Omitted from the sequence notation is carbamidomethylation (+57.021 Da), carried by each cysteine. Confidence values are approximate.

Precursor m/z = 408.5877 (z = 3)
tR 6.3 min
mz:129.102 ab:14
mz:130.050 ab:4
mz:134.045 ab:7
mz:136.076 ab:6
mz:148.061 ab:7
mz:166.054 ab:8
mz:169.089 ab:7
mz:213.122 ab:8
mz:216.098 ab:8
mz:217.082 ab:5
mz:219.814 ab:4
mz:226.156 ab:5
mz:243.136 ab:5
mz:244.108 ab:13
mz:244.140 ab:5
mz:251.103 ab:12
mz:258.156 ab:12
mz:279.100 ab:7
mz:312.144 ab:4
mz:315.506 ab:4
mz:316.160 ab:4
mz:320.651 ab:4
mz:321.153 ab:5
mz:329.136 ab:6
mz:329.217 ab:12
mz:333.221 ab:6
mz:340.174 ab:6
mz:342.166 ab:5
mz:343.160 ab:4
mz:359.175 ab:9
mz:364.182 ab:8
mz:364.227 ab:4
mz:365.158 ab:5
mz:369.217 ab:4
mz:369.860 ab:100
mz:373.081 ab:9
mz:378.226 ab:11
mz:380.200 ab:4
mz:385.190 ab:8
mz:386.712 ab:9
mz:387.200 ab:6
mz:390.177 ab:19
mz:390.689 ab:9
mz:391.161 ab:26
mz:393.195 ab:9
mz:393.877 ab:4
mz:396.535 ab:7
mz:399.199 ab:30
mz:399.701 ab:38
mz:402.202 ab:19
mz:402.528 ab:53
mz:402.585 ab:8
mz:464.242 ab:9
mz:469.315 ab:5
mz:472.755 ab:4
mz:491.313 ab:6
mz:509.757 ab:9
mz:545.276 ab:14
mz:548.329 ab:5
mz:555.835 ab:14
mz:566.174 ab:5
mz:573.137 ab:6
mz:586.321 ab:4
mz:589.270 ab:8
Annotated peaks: 469.315 y4, 491.313 y8++, 555.835 y9++, 243.136 b2, 378.226 b6++, 129.102 y1-H2O, 226.156 y2-H2O, 369.217 b6-H2O++, 402.585 p-H2O+++
Possible identities:
#1 IEERKVPKPK [strong]
Mods: none | Theoretical neutral mass: 1222.7398 Da | Mass error: +1.2 ppm | Explained intensity: 11% | Cleavages seen: 3 of 9 | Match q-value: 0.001 | Source protein: NADH dehydrogenase [ubiquinone] iron-sulfur protein 4, mitochondrial (NDUFS4, O43181) | Organism: Homo sapiens | Residues whose order the peaks leave open: E3-V6, P7-K10

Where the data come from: The sample material stems from Homo sapiens. Sample conditions: strain: A375; material: melanoma cells; genotype: wild type; extract: MHC class I immunopeptides (mild acid elution); method: Orbitrap Astral, data dependent acquisition. Digestion protocol: none (no protease). Fragmentation was done with HCD.